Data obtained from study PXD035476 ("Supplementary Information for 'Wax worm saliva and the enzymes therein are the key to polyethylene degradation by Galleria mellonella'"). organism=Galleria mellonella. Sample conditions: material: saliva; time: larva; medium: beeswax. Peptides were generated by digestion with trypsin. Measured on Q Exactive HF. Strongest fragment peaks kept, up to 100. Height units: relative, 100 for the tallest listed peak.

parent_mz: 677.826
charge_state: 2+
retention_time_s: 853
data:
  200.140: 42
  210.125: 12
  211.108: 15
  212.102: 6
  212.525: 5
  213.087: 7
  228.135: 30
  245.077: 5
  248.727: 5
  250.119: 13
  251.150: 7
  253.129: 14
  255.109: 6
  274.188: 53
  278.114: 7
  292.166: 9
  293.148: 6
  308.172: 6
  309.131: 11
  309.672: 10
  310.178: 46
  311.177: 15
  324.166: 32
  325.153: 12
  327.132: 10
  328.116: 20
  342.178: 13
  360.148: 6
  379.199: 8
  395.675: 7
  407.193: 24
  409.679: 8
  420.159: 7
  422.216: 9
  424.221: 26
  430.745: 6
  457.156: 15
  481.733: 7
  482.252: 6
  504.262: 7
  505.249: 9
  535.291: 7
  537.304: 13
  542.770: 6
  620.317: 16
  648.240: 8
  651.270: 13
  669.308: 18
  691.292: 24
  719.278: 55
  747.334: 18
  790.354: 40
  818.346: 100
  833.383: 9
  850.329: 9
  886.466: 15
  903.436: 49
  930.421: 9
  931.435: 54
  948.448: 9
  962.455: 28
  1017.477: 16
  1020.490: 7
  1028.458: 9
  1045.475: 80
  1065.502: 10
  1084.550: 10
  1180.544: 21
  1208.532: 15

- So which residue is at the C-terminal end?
  Lysine, written K.

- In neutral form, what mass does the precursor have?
  By the relation M = (m/z − 1.00728) × 2, M is 1353.637 Da.

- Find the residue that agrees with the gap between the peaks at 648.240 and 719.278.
  The step is 71.038; alanine (A) has residue mass 71.037 and matches it.

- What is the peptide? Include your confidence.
  DRDTC(cam)AVINYK (confidence 99%)

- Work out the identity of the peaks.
  310.18: y2, 424.22: y3, 537.30: y4, 620.32: y10(2+), 648.24: b5, 719.28: b6, 360.15: b6(2+), 818.35: b7, 409.68: b7(2+), 931.44: b8, 1045.48: b9, 1208.53: b10, 292.17: y2-18, 293.15: y2-17, 407.19: y3-17, 1065.50: y9-18, 255.11: b2-17, 1028.46: b9-17, 790.35: a7, 903.44: a8, 1017.48: a9, 1180.54: a10, 669.31: prec-17(2+), 200.14: int. IN-28, 228.14: int. IN, 250.12: int. NY-28, 278.11: int. NY

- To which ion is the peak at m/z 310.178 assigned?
  The identity of the m/z 310.178 peak is y2: the last 2 residues (YK), charge 1+.

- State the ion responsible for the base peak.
  Assignment for m/z 818.346: b7, i.e. the first 7 residues (DRDTCAV), charge 1+.

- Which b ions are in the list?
  b5, b6, b7, b8, b9 and b10.

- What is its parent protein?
  Uncharacterized protein LOC116413071 (LOC116413071, A0A6J3BWM7), residues 62 to 72.